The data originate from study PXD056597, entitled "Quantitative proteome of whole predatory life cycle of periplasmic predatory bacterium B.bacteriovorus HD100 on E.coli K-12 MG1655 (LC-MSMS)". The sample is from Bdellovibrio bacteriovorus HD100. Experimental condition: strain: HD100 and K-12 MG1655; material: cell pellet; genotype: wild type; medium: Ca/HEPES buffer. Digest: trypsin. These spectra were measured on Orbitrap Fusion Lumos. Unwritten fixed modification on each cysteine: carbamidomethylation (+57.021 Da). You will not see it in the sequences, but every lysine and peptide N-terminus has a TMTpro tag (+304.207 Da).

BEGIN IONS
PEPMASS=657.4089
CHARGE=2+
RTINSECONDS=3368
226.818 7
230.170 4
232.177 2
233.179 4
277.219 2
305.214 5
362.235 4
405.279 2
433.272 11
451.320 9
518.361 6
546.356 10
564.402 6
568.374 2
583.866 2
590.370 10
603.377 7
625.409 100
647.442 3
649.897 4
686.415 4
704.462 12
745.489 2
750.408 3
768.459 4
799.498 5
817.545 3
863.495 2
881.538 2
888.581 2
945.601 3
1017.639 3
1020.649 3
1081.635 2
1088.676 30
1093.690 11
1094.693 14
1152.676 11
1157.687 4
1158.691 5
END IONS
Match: GAIGM(ox)LK
Probability correct: 0.75
Could also be: GALGM(ox)LK (0.20)
Mass alone cannot separate the I and L versions.
Neutral mass: 1312.803 Da
Peak assignments for the leading candidate: 305.21 cleaved tag, 362.24 b1+, 405.28 a2+, 433.27 b2+, 451.32 y1+, 518.36 a3+, 546.36 b3+, 564.40 y2+, 603.38 b4+, 625.41 precursor-CH4SO++, 647.44 y3-CH4SO+, 686.42 b5-CH4SO+, 704.46 y4-CH4SO+, 750.41 b5+, 768.46 y4+, 799.50 b6-CH4SO+, 817.55 y5-CH4SO+, 863.50 b6+, 881.54 y5+, 888.58 y6-CH4SO+